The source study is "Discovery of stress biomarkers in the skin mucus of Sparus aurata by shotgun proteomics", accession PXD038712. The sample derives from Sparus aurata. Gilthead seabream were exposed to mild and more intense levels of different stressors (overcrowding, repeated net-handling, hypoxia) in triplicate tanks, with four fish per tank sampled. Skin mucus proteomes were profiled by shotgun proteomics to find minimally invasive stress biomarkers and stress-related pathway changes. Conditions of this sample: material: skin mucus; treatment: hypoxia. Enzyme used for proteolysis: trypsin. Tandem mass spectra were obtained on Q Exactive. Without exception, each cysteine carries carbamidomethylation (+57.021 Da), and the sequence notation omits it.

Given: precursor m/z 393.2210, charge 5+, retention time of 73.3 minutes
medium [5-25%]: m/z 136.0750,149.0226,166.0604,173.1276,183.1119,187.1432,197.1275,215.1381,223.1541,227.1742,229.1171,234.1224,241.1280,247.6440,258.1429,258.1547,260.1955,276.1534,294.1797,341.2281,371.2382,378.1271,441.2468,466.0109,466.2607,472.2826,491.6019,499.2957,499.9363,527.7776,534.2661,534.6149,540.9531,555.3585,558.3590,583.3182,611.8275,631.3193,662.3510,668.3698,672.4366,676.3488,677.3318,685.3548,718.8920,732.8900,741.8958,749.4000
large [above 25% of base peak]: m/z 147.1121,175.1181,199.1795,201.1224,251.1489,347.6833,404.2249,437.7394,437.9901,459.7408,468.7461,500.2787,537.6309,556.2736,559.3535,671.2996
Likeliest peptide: TIHLSSIRPPRIEGEEK (strong)
Mods: none; Elemental formula: C85H144N26O27; Intensity explained: 17%; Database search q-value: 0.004; Protein: Staphylococcal nuclease domain-containing protein (SND1, A0A671Z3A8); Protein positions: 367-383; Protein's organism: Sparus aurata; Observed mass: 1961.069 Da; Order not fixed by the main ion series: T1-I2, S5-I7, P9-E15
Peak assignments: y10³⁺ 404.2249, y1 147.1121, y14³⁺ 537.6309, y13³⁺ 499.9363, y15³⁺ 583.3182, y2-H2O 258.1429, y13²⁺ 749.4000, b2 215.1381, a2 187.1432, y2 276.1534, b2-H2O 197.1275, y9²⁺ 527.7776